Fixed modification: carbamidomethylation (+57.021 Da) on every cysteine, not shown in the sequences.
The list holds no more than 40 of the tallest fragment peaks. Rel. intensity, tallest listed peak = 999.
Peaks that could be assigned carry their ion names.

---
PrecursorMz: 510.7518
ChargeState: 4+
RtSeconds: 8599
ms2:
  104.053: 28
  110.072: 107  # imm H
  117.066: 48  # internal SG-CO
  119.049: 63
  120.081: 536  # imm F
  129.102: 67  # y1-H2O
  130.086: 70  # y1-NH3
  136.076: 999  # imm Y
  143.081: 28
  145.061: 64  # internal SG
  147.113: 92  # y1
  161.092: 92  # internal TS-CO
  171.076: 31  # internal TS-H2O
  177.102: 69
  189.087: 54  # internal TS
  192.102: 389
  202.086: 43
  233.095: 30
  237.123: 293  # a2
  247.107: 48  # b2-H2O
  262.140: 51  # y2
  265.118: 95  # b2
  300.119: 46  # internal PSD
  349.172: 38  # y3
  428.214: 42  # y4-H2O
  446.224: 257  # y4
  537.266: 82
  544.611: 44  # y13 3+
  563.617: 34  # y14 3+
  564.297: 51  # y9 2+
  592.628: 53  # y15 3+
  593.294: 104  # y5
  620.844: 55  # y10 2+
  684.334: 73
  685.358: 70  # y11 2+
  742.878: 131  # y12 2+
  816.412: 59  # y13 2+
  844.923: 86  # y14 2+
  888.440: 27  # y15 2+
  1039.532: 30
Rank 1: YTSGFDELQRIHFPSDK
Match confidence: confident
Alternative assignments: none close
PTMs: none
Formula: C92H134N24O29
Intensity explained: 82%
Backbone bonds with an ion: 12 of 16
Species: Homo sapiens
Residues whose order the peaks leave open: Y1-T2, Q9-H12

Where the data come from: Sample organism: Homo sapiens. Recorded for this sample: material: colorectal tissue, microdissected cells (FFPE); clinical group: adenoma. Proteins were proteolysed with trypsin. Frag. method: HCD.